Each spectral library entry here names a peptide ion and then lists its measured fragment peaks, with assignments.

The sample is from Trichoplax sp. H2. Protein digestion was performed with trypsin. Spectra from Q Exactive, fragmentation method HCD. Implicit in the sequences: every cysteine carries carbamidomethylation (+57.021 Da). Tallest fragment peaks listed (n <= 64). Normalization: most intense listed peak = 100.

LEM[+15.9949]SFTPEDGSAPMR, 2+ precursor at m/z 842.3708
120.08	9	imm(F)
129.10	9	?
130.09	4	?
132.71	4	?
144.73	4	?
147.11	5	?
165.07	4	?
165.10	4	?
169.09	4	?
175.12	8	y1
215.14	6	a2
235.07	18	internal M[+15.9949]S
243.13	22	b2
259.08	5	internal EM[+15.9949]-H2O
277.08	7	internal EM[+15.9949]
382.14	10	internal M[+15.9949]SF
390.17	18	b3
403.21	20	y3
465.18	6	?
474.25	7	y4
477.21	5	b4
578.26	6	?
618.30	35	y6
664.36	5	?
707.31	6	b6-H2O
733.33	9	y7
761.84	5	?
959.42	100	y9
1060.47	35	y10
1101.52	5	?
1283.23	5	?
1294.59	9	y12
1394.87	5	?
Assignment confidence: 99%

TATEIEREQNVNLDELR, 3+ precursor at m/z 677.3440
145.10	100	a2
147.11	12	?
158.09	5	y1-NH3
173.09	51	b2
173.13	6	?
175.12	31	y1
181.06	13	?
181.10	6	?
185.09	6	?
187.14	5	?
199.18	4	?
200.14	12	internal NL-CO
201.12	7	?
203.10	15	internal TE-CO
213.09	11	internal TE-H2O
215.14	6	?
217.08	5	?
228.13	6	internal NL
231.10	22	internal TE
250.12	5	?
256.13	7	b3-H2O
262.08	47	?
274.14	13	b3
278.11	16	?
288.20	35	y2
292.13	16	?
375.17	6	?
385.17	10	b4-H2O
403.18	4	b4
417.25	30	y3
418.24	5	?
498.25	5	b5-H2O
532.27	23	y4
596.35	6	?
645.36	21	y5
693.37	6	y11++
693.86	13	?
749.36	14	y12-NH3++
757.88	29	y12++
759.40	49	y6
762.40	4	?
770.38	11	?
805.91	12	y13-NH3++
814.43	32	y13++
814.92	39	y13++ 13C
858.46	12	y7
869.94	5	y14-H2O++
870.42	6	y14-NH3++
877.42	7	?
878.94	29	y14++
879.44	37	y14++ 13C
907.45	10	?
908.47	13	?
920.95	15	y15-NH3++
929.47	85	y15++
964.99	6	y16++
972.51	5	y8
978.50	7	?
979.50	13	?
1062.55	5	?
1092.58	13	?
1094.57	5	?
1100.54	5	?
1172.56	5	b10
Assignment confidence: 99%

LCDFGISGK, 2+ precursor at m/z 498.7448
70.07	13	?
72.08	8	?
74.06	4	?
84.04	4	?
84.08	8	imm(K-NH3)
86.10	100	imm(L/I)
86.10	1	?
88.04	2	imm(D)
96.76	4	?
101.07	8	?
102.06	1	?
110.07	6	?
120.08	5	imm(F)
129.10	14	y1-H2O
130.09	5	y1-NH3
131.12	23	?
133.04	2	imm(C(cam))
136.08	10	?
142.12	2	?
143.12	5	?
147.11	10	y1
157.13	4	?
173.13	1	?
175.12	4	?
185.06	1	?
187.14	77	?
187.16	1	?
199.18	1	?
201.12	7	?
204.13	3	y2
212.10	1	?
215.14	18	?
235.11	2	?
242.15	2	?
246.13	5	a2
246.18	2	?
251.10	5	?
257.09	4	?
260.12	1	?
261.97	2	?
274.12	6	b2
276.06	2	?
291.17	11	y3
301.18	1	?
320.12	4	internal DFG
373.21	1	?
386.21	2	?
389.15	2	b3
409.24	2	?
423.18	1	?
437.65	1	?
461.27	5	y5
502.23	1	?
522.25	1	?
536.27	1	?
581.32	1	?
608.34	8	y6
626.36	2	?
668.36	6	?
723.36	11	y7
724.36	3	?
781.44	9	?
863.35	1	?
883.40	2	y8
Assignment confidence: 99%

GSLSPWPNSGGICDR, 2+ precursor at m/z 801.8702
125.07	14	?
129.10	17	?
130.09	3	?
136.08	10	?
145.06	9	b2
147.11	6	?
157.10	3	internal SP-CO
159.09	20	imm(W)
173.13	6	internal SL-CO
175.12	22	y1
185.09	4	internal SP
201.12	14	internal SL
207.11	3	?
212.10	3	internal PN
212.14	3	?
240.13	32	b3-H2O
242.11	3	?
256.14	44	internal PW-CO
258.15	13	b3
282.14	2	?
284.11	3	?
284.14	61	internal PW
284.20	9	?
299.17	2	?
300.15	8	?
316.11	2	?
317.18	3	a4
327.17	11	b4-H2O
345.18	20	b4
362.20	3	?
371.17	6	internal SPW
399.19	3	?
450.17	3	y3
486.23	8	?
488.22	17	y9++
581.26	11	y10++
600.32	3	a6
610.30	4	b6-H2O
621.28	4	y11-NH3++
628.31	8	b6
629.78	22	y11++
630.39	4	?
635.30	6	?
673.30	10	y12++
673.80	11	y12++ 13C
677.30	10	y6
685.83	10	?
706.33	6	?
764.34	7	y7
765.33	3	?
819.42	4	?
859.46	3	?
878.38	4	y8
958.40	4	y9-NH3
960.51	8	?
975.43	100	y9
982.48	8	?
1059.58	4	?
1161.51	11	y10
1186.57	3	?
1187.63	3	?
1258.56	47	y11
1345.57	3	?
1346.60	4	?
Assignment confidence: 99%

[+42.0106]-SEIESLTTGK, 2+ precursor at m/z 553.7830
84.04	5	imm(E-H2O)
84.08	7	imm(K-NH3)
86.10	100	imm(L/I)
96.76	4	?
102.06	8	a1
110.07	4	?
112.04	1	?
120.08	15	?
127.05	1	?
127.09	4	?
129.10	10	y1-H2O
129.11	1	?
130.05	6	b1
130.09	5	y1-NH3
136.08	58	?
136.09	2	?
143.12	7	?
147.11	10	y1
155.08	1	?
157.13	2	?
159.11	4	?
169.13	2	?
171.11	2	?
175.12	6	?
187.11	13	y2-NH3
197.13	6	?
199.07	2	?
199.18	5	?
201.12	5	?
221.09	2	?
229.12	2	?
233.16	2	?
241.08	8	b2-H2O
242.15	7	?
244.16	6	?
249.13	1	?
249.16	48	?
259.09	2	b2
260.20	10	?
261.97	13	?
277.15	10	?
305.18	2	y3
334.17	13	?
341.22	1	?
345.22	2	?
372.18	2	b3
375.23	5	?
401.16	2	?
405.21	2	?
406.23	2	y4
460.25	1	?
490.25	2	?
571.27	1	?
573.34	1	?
589.32	6	y6-NH3
606.34	5	y6
651.38	2	?
660.35	9	?
663.38	2	?
735.38	8	y7
773.43	5	?
791.44	1	?
830.46	24	y8-H2O
994.52	2	?
Assignment confidence: 99%

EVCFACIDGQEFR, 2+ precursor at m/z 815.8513
116.02	4	?
120.08	35	imm(F)
129.10	7	?
130.09	5	?
133.04	94	imm(C(cam))
136.08	15	?
147.11	7	?
158.09	4	y1-NH3
159.11	6	?
173.13	7	?
175.12	32	y1
183.11	15	?
187.14	30	?
189.10	4	?
201.12	69	a2
211.11	23	b2-H2O
215.14	23	?
218.15	12	?
219.11	4	internal FA
228.13	4	?
229.12	22	b2
232.14	13	?
237.12	16	?
265.12	7	?
280.11	50	internal CF-CO
284.16	22	?
285.16	5	?
298.14	6	?
302.17	7	?
308.11	30	internal CF
316.15	16	?
322.19	28	y2
343.14	4	?
371.14	100	b3-H2O
373.13	4	?
379.14	33	internal CFA
383.23	6	?
389.15	27	b3
411.22	4	?
427.20	17	?
444.22	4	?
451.23	13	y3
518.21	20	b4-H2O
539.18	7	?
579.28	4	?
586.32	4	?
589.24	6	b5-H2O
619.29	4	y5-NH3
636.31	81	y5
688.40	4	?
709.36	15	?
710.38	4	?
751.33	61	y6
762.36	5	?
864.42	35	y7
974.50	4	?
988.56	4	?
1024.45	56	y8
1024.81	4	?
1045.54	6	?
1095.49	44	y9
1230.63	15	?
1242.55	38	y10
1402.58	15	y11
Assignment confidence: 99%